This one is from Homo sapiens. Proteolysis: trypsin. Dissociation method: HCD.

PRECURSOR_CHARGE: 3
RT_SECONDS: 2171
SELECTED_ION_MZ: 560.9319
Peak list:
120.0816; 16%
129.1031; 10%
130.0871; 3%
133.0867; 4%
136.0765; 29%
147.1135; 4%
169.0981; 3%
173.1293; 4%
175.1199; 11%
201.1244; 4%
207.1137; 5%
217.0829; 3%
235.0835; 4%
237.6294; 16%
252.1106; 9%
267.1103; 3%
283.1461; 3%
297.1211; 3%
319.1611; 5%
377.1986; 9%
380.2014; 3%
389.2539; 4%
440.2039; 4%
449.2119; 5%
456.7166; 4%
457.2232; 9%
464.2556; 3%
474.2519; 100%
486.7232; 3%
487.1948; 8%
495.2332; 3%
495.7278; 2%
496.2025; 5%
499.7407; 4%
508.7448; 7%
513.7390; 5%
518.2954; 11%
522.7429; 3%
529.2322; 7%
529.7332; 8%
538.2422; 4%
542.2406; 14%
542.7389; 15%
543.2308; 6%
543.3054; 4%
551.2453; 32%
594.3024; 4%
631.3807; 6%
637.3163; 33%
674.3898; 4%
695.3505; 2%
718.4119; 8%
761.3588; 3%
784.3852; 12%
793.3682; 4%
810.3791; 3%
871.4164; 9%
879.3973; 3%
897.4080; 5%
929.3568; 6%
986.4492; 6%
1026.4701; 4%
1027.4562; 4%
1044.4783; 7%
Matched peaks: 175.12 (y(1) +R), 377.20 (y(3) +AM), 474.25 (y(4) +P), 237.63 (y(4) 2+), 637.32 (y(5) +Y), 319.16 (y(5) 2+), 784.39 (y(6) +F), 871.42 (y(7) +S), 986.45 (y(8) +D), 252.11 (b(2) +NH), 380.20 (b(3) +K), 495.23 (b(4) +D), 594.30 (b(5) +V), 695.35 (b(6) +T), 810.38 (b(7) +D), 897.41 (b(8) +S), 449.21 (b(8) 2+), 1044.48 (b(9) +F), 522.74 (b(9) 2+), 457.22 (y(4)-NH3), 235.08 (b(2)-NH3), 879.40 (b(8)-H2O), 440.20 (b(8)-H2O 2+), 1026.47 (b(9)-H2O), 1027.46 (b(9)-NH3), 513.74 (b(9)-H2O 2+), 169.10 (internal PA), 173.13 (internal VT-CO), 201.12 (internal VT), 217.08 (internal TD), 120.08 (Imm-F), 136.08 (Imm-Y)
Top candidate: NHKDVTDSFYPAMR (0.99)
Modifications: none
Chemical formula: C73H109N21O23S
Calculated mass: 1679.7726 Da
Mass error: +0.8 ppm
Intensity explained: 62%
Taxon: Homo sapiens
Neutral mass: 1679.774 Da
Residues whose order the peaks leave open: N1-H2, A12-M13